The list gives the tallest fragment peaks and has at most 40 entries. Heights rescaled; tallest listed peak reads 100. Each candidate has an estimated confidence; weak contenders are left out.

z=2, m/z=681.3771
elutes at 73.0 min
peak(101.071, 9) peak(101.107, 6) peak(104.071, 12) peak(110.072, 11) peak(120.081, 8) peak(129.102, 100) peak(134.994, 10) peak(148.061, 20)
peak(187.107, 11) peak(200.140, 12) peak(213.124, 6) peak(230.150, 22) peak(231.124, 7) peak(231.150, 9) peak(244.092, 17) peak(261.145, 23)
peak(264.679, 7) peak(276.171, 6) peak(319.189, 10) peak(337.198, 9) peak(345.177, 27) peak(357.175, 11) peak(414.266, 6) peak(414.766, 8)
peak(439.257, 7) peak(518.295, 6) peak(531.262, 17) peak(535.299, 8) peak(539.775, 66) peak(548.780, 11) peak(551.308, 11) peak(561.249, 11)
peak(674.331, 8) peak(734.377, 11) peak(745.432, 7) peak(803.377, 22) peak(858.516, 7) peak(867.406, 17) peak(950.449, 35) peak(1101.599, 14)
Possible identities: {"AKHPTPLLDQLE": 0.99}
PTMs: none
Formula: C61H100N16O19
Theoretical neutral mass: 1360.7351 Da
Matched intensity: 26%
Bonds covered: 7 of 11
Protein: Sulfite reductase, dissimilatory-type alpha subunit (DFE_3070, A0A2Z6B2Z2)
Position in protein: 2-13
Specificity: one end was not made by the enzyme
Fragment annotation: imm Q (101.071), imm K (101.107), imm H (110.072), y1 (148.061), b2 (200.140), y2 (261.145), b3-18 (319.189), b3 (337.198), int. LDQ (357.175), int. PLLD (439.257), b5 (535.299), b10(2+) (551.308), b7 (745.432), b8 (858.516), b10 (1101.599)

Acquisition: Species sampled: Desulfovibrio ferrophilus. The study looks for proteins that may take part in cathodic electron uptake by the iron-corroding sulfate reducer Desulfovibrio ferrophilus IS5. Whole-cell proteomes were profiled. Sample conditions: strain: IS5; material: whole cells. The peptides come from proteins digested with trypsin. Spectra were acquired on Q Exactive HF.